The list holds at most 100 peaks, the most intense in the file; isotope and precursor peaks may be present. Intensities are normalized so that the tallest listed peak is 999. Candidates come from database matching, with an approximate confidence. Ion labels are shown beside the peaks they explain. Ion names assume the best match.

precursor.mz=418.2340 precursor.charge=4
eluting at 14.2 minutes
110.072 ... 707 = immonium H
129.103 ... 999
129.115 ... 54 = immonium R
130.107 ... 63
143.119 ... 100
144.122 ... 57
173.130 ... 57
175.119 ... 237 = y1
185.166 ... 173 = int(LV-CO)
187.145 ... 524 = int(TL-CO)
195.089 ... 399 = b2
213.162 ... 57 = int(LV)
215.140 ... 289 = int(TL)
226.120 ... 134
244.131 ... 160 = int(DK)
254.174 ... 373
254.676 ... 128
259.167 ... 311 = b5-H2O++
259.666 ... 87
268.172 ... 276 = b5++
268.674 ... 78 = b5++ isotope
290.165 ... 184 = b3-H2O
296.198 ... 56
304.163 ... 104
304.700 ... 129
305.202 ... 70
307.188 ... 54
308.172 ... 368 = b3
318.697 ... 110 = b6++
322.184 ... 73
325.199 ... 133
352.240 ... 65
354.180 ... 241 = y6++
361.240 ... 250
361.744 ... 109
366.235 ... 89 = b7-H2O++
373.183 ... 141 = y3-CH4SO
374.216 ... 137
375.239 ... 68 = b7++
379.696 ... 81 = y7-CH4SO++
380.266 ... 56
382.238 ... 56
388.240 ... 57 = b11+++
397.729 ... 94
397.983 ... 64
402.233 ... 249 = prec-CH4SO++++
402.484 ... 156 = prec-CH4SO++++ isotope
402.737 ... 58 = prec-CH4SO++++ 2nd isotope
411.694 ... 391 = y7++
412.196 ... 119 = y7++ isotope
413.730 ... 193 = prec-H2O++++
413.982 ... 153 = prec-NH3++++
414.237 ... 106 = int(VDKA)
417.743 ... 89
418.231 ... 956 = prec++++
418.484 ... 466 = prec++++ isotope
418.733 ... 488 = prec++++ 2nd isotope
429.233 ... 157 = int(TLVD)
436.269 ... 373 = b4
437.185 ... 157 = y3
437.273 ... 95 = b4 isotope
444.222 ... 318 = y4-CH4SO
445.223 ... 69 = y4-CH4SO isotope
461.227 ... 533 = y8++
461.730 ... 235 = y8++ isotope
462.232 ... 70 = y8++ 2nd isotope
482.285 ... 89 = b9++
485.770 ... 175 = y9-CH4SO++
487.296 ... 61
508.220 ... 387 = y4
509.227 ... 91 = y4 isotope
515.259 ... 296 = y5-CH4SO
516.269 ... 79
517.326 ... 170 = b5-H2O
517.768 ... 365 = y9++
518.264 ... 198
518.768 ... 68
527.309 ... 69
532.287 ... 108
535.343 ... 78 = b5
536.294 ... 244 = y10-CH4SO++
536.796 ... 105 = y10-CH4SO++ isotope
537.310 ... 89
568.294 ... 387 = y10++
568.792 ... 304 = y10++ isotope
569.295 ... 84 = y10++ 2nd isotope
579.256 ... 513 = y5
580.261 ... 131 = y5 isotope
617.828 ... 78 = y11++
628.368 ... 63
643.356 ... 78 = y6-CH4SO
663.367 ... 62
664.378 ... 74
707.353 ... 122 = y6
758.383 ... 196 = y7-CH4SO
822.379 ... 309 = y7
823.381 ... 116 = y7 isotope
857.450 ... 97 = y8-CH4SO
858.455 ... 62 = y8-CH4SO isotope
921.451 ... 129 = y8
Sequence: HGLKVTLVDKAAM(+15.99)DR
Confidence in the match: very strong
Mods: oxidation on M13; Chemical formula: C71H124N22O22S; Theoretical neutral mass: 1668.8981 Da; Mass error: +5.2 ppm; Bond coverage: 12 of 14; Measured neutral mass: 1668.907 Da

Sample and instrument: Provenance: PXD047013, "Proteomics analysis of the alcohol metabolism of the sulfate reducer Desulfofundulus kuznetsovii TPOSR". Derived from Desulfofundulus sp. TPOSR. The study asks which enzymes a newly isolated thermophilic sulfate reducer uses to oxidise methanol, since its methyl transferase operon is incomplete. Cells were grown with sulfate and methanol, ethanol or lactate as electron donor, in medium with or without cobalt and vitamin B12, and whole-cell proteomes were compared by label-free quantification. The sample: strain: TPOSR (DSM 110707); genome: GCF_011393055.1; material: cells; treatment: lactate (20 mM) as electron donor; time: mid-exponential phase. Proteolytic enzyme: trypsin. Fragment spectra were generated by HCD and measured on Orbitrap Exploris 480.